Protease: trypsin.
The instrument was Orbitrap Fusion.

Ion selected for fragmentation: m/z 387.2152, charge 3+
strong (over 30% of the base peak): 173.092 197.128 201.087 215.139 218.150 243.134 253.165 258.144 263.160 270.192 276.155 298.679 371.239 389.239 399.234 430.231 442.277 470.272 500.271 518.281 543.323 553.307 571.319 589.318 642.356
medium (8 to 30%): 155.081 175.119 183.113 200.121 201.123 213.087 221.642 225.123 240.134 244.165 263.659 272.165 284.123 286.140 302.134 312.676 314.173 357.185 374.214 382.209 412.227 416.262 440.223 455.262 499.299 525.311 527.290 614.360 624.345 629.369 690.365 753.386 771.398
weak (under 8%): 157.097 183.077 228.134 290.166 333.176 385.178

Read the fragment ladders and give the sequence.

Taking the precursor at m/z 387.2152 with its charge of 3+, we get a neutral mass of 1158.624 Da.

y series read C-terminus first; origin at water plus a proton (19.018):
y2 276.155: +257.137 = a gap consistent with E + K, or R + T
y3 389.239: +113.084 = L/I
y4 518.281: +129.042 = E
y5 589.318: +71.037 = A
y6 690.365: +101.047 = T
Between the last y ion and the whole peptide (MH+): 469.27 = unidentified residues

The b series is read from the N-terminus and starts from a proton (1.007):
b2 270.192: +269.185 = a gap consistent with L/I + R
b3 399.234: +129.042 = E
b4 470.272: +71.038 = A
b5 571.319: +101.047 = T
b6 642.356: +71.037 = A
b7 771.398: +129.042 = E
From the last b ion up to MH+ less water: 370.22 = unidentified residues

Partial sequence: [269.185]EATAEL[257.137]. Read L as L or I.

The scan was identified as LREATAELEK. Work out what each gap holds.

LR accounts for the 269.185 gap (calc. 269.185).
EK accounts for the 257.137 gap (calc. 257.138).
Calculated mass 1158.624 Da; observed 1158.624 Da.

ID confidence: near certain, 99%
Identified fragments: 276.155 -> y2 | 389.239 -> y3 | 518.281 -> y4 | 589.318 -> y5 | 690.365 -> y6 | 270.192 -> b2 | 399.234 -> b3 | 200.121 -> b3++ | 470.272 -> b4 | 571.319 -> b5 | 642.356 -> b6 | 771.398 -> b7 | 258.144 -> y2-H2O | 500.271 -> y4-H2O | 253.165 -> b2-NH3 | 382.209 -> b3-NH3 | 553.307 -> b5-H2O | 624.345 -> b6-H2O | 312.676 -> b6-H2O++ | 753.386 -> b7-H2O | 371.239 -> a3 | 442.277 -> a4 | 543.323 -> a5 | 614.360 -> a6 | 155.081 -> AT-H2O internal | 173.092 -> AT internal | 183.077 -> EA-H2O internal | 201.087 -> EA internal | 215.139 -> EL-CO internal | 225.123 -> EL-H2O internal | 243.134 -> EL internal | 284.123 -> EAT-H2O internal | 302.134 -> EAT internal | 314.173 -> AEL internal | 357.185 -> REA internal